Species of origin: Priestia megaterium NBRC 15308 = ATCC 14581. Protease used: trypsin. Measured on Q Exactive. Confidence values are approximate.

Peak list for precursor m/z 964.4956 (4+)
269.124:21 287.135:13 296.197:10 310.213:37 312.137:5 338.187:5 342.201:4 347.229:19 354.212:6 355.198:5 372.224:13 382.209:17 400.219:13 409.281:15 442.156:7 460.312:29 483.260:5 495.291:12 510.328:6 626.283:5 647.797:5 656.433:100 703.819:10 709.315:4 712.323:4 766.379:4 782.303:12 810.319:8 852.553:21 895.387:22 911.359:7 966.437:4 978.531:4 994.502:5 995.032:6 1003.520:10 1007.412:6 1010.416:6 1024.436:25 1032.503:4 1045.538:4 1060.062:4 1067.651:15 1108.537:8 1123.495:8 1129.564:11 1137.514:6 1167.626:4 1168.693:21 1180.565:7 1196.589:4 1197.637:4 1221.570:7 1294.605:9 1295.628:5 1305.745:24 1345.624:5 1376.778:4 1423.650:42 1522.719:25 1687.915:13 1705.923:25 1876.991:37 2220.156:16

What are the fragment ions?
347.229: y3 +VTK
460.312: y4 +I
656.433: y6 +PV
852.553: y8 +PV
1067.651: y10 +TN
1168.693: y11 +T
1305.745: y12 +H
1376.778: y13 +A
1705.923: y16 +PMT
1876.991: y18 +GN
1003.520: y19++ +E
1060.062: y20++ +L
2220.156: y21 +T
287.135: b4
400.219: b5 +I
994.502: b11
1108.537: b12 +N
1294.605: b14 +AD
647.797: b14++
1423.650: b15 +E
712.323: b15++
1522.719: b16 +V
1687.915: y16-H2O
269.124: b4-H2O
382.209: b5-H2O
495.291: b6-H2O
703.819: b15-NH3++
1180.565: b24-H2O++
372.224: a5
296.197: internal-VPV
310.213: internal-PVI
342.201: internal-EVI
409.281: internal-VPVI
510.328: internal-PVIVT

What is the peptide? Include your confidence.
GGTAIITADHGNADEVITLEGNPMTAHTTNPVPVIVTK (0.99)

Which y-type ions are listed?
y3, y4, y6, y8, y10, y11, y12, y13, y16, y18, y19, y20 and y21.